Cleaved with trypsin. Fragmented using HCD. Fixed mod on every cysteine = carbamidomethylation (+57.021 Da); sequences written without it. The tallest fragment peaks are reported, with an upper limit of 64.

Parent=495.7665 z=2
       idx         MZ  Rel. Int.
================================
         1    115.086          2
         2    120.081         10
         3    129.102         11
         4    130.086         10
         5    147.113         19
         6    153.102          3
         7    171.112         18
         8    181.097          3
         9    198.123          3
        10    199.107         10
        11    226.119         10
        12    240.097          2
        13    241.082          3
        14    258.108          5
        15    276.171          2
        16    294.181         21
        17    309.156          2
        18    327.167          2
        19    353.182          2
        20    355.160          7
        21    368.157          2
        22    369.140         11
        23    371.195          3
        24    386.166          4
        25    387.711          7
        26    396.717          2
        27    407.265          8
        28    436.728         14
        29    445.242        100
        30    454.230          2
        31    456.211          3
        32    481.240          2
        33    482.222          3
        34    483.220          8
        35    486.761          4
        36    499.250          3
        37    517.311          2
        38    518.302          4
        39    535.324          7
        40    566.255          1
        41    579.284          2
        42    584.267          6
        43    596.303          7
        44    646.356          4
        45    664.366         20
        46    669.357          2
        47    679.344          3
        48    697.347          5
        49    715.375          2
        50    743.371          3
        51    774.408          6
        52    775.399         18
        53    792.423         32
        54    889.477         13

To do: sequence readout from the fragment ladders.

The neutral mass of the precursor (m/z 495.7665, 2+) is 989.518 Da.

The y ions, taken from the C-terminus, build up from water plus a proton (19.018):
y1 147.113: +128.095 = K
y2 294.181: +147.068 = F
y3 407.265: +113.084 = L/I
y4 535.324: +128.059 = Q
y5 664.366: +129.042 = E
y6 792.423: +128.057 = Q
y7 889.477: +97.054 = P
What is left from the last y ion to MH+: 101.05 = T

b ladder, starting at 1.007 for a proton, read from the N-terminus:
b2 199.107: +198.100 = maybe P + T; order not shown
b3 327.167: +128.060 = Q
b4 456.211: +129.044 = E
b5 584.267: +128.056 = Q
b6 697.347: +113.080 = L/I
From the last b ion up to MH+ less water: 275.17 = maybe F + K; order not shown

Peptide matched to the spectrum: TPQEQLFK, computed mass 989.518 Da. The masses do not tell L from I, so that choice is not read from the ladders.

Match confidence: 0.99
Ions assigned:
m/z 120.081: immonium F
m/z 129.102: y1-18
m/z 130.086: y1-17
m/z 147.113: y1
m/z 171.112: a2
m/z 181.097: b2-18
m/z 198.123: int. PQ-28
m/z 199.107: b2
m/z 226.119: int. PQ
m/z 240.097: int. QE-18
m/z 258.108: int. QE
m/z 276.171: y2-18
m/z 294.181: y2
m/z 309.156: b3-18
m/z 327.167: b3
m/z 353.182: int. EQL-18
m/z 355.160: int. PQE
m/z 368.157: int. QEQ-18
m/z 371.195: int. EQL
m/z 386.166: int. QEQ
m/z 387.711: y6-18(2+)
m/z 396.717: y6(2+)
m/z 407.265: y3
m/z 436.728: y7-17(2+)
m/z 445.242: y7(2+)
m/z 456.211: b4
m/z 483.220: int. PQEQ
m/z 486.761: prec-18(2+)
m/z 499.250: int. QEQL
m/z 517.311: y4-18
m/z 518.302: y4-17
m/z 535.324: y4
m/z 566.255: b5-18
m/z 584.267: b5
m/z 596.303: int. PQEQL
m/z 646.356: y5-18
m/z 664.366: y5
m/z 669.357: a6
m/z 679.344: b6-18
m/z 697.347: b6
m/z 743.371: int. PQEQLF
m/z 774.408: y6-18
m/z 775.399: y6-17
m/z 792.423: y6
m/z 889.477: y7